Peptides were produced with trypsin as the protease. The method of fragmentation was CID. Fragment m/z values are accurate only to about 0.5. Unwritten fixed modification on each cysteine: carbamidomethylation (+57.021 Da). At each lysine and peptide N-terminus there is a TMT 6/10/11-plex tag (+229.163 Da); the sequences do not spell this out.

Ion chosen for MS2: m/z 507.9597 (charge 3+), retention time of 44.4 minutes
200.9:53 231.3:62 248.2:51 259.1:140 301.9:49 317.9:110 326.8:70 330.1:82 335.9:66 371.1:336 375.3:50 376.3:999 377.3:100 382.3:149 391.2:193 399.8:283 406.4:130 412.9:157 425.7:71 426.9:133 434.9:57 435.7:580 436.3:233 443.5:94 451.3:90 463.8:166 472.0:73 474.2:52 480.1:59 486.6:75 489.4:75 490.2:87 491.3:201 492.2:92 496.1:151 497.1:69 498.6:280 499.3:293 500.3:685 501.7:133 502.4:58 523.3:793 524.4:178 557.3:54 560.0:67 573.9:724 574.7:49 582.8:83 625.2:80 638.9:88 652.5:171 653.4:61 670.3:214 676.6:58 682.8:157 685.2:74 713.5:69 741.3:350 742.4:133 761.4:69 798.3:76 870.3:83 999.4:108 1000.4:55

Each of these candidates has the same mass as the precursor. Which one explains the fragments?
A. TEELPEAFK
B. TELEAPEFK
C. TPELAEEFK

C = TPELAEEFK.

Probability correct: 0.99
Annotated peaks: 376.3 is y1 | 523.3 is y2 | 652.5 is y3 | 391.2 is y4++ | 557.3 is b3 | 670.3 is b4 | 335.9 is b4++ | 741.3 is b5 | 371.1 is b5++ | 870.3 is b6 | 435.7 is b6++ | 999.4 is b7 | 500.3 is b7++ | 573.9 is b8++ | 382.3 is y4-H2O++ | 474.2 is y6-H2O++ | 491.3 is b7-H2O++ | 426.9 is y5++ or b6-H2O++ | 377.3 is y1 isotope | 524.4 is y2 isotope | 653.4 is y3 isotope | 742.4 is b5 isotope | 1000.4 is b7 isotope